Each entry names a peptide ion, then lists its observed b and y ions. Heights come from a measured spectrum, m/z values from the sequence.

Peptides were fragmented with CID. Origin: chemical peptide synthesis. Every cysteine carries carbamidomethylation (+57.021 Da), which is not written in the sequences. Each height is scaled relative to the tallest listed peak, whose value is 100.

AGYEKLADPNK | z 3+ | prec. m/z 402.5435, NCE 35
[129.066,6] [b2]
[179.608,1] [y3²⁺]
[272.640,1] [y5²⁺]
[292.129,2] [b3]
[329.182,2] [y6²⁺]
[331.679,2] [b6²⁺]
[358.208,24] [y3]
[367.198,5] [b7²⁺]
[393.229,5] [y7²⁺]
[421.172,2] [b4]
[424.711,12] [b8²⁺]
[457.751,12] [y8²⁺]
[473.235,9] [y4]
[530.259,1] [b10²⁺]
[539.282,100] [y9²⁺]
[544.273,6] [y5]
[549.267,1] [b5]
[567.793,43] [y10²⁺]
[657.357,1] [y6]
[662.351,2] [b6]

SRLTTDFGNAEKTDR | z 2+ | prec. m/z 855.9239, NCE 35
[391.194,1] [y3]
[458.272,1] [b4]
[519.289,12] [y4]
[532.262,2] [b10²⁺]
[559.320,2] [b5]
[576.768,2] [y10²⁺]
[648.331,2] [y5]
[674.347,98] [b6]
[711.355,2] [b13²⁺]
[719.368,4] [y6]
[734.357,12] [y13²⁺]
[768.868,5] [b14²⁺]
[812.408,4] [y14²⁺]
[821.415,4] [b7]
[833.411,21] [y7]
[890.433,5] [y8]
[992.480,4] [b9]
[1037.501,100] [y9]
[1063.517,3] [b10]
[1152.528,5] [y10]
[1192.559,18] [b11]
[1253.576,3] [y11]
[1320.654,2] [b12]
[1354.623,2] [y12]
[1467.707,3] [y13]
[1536.729,33] [b14]

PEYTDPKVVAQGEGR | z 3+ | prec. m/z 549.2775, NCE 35
[227.103,2] [b2]
[232.140,1] [y2]
[390.166,2] [b3]
[418.204,2] [y4]
[465.732,1] [b8²⁺]
[520.796,100] [y10²⁺]
[606.241,34] [b5]
[617.300,4] [y6]
[628.833,2] [y12²⁺]
[710.365,15] [y13²⁺]
[716.369,4] [y7]
[774.886,3] [y14²⁺]
[815.437,4] [y8]

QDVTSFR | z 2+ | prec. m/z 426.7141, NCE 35
[175.119,2] [y1]
[244.093,10] [b2]
[322.187,6] [y2]
[343.161,21] [b3]
[362.685,2] [y6²⁺]
[409.219,44] [y3]
[444.209,6] [b4]
[510.267,100] [y4]
[531.241,2] [b5]
[609.336,30] [y5]
[678.309,2] [b6]

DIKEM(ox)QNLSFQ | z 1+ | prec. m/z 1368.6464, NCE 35
[486.256,5] [b4]
[494.261,1] [y4]
[608.304,2] [y5]
[633.291,7] [b5]
[736.362,6] [y6]
[761.350,15] [b6]
[875.393,12] [b7]
[883.398,10] [y7]
[988.477,46] [b8]
[1012.440,11] [y8]
[1075.509,34] [b9]
[1140.535,56] [y9]
[1222.577,100] [b10]
[1253.620,90] [y10]

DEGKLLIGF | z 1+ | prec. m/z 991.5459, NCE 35
[430.193,13] [b4]
[543.277,26] [b5]
[656.361,48] [b6]
[690.455,6] [y6]
[747.476,10] [y7]
[769.445,100] [b7]
[826.467,42] [b8]
[876.519,3] [y8]

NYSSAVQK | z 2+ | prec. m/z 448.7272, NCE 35
[275.171,2] [y2]
[278.114,44] [b2]
[365.146,3] [b3]
[374.240,2] [y3]
[391.706,5] [y7²⁺]
[532.309,10] [y5]
[619.341,100] [y6]
[622.283,2] [b6]
[750.342,2] [b7]
[782.404,1] [y7]

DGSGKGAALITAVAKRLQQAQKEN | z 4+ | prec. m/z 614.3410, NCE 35
[379.196,3] [b9²⁺]
[390.198,3] [y3]
[435.738,5] [b10²⁺]
[438.581,2] [y11³⁺]
[445.204,3] [b5]
[471.604,14] [y12³⁺]
[479.751,2] [y8²⁺]
[486.261,21] [b11²⁺]
[495.283,19] [y13³⁺]
[499.623,5] [b16³⁺]
[502.226,2] [b6]
[518.257,3] [y4]
[521.780,3] [b12²⁺]
[528.965,52] [y14³⁺]
[537.318,2] [b17³⁺]
[557.802,33] [y9²⁺]
[566.660,14] [y15³⁺]
[571.314,19] [b13²⁺]
[573.263,5] [b7]
[580.004,3] [b18³⁺]
[589.294,3] [y5]
[604.355,3] [y16³⁺]
[621.849,8] [y10²⁺]
[622.690,11] [b19³⁺]
[628.034,3] [y17³⁺]
[644.300,17] [b8]
[646.369,5] [b20³⁺]
[651.713,6] [y18³⁺]
[657.368,60] [y11²⁺]
[670.880,36] [b15²⁺]
[689.055,11] [b21³⁺]
[706.902,70] [y12²⁺]
[713.418,6] [y20³⁺]
[717.353,3] [y6]
[731.754,35] [b22³⁺]
[742.421,63] [y13²⁺]
[748.931,2] [b16²⁺]
[757.384,49] [b9]
[761.436,5] [y22³⁺]
[774.768,33] [b23³⁺]
[792.944,100] [y14²⁺]
[805.473,2] [b17²⁺]
[845.411,3] [y7]
[849.487,14] [y15²⁺]
[869.502,3] [b18²⁺]
[870.468,19] [b10]
[971.516,3] [b11]
[1005.576,3] [y19²⁺]
[1042.553,6] [b12]

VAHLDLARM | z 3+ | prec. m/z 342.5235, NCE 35
[150.058,2] [y1]
[171.113,1] [b2]
[189.102,2] [y3²⁺]
[211.132,2] [b4²⁺]
[245.644,7] [y4²⁺]
[268.645,20] [b5²⁺]
[303.157,1] [y5²⁺]
[306.159,8] [y2]
[308.172,6] [b3]
[325.187,8] [b6²⁺]
[359.699,3] [y6²⁺]
[377.197,30] [y3]
[421.256,2] [b4]
[428.229,11] [y7²⁺]
[438.756,7] [b8²⁺]
[463.747,100] [y8²⁺]
[490.281,13] [y4]
[536.283,11] [b5]
[605.308,3] [y5]
[649.367,2] [b6]
[718.392,2] [y6]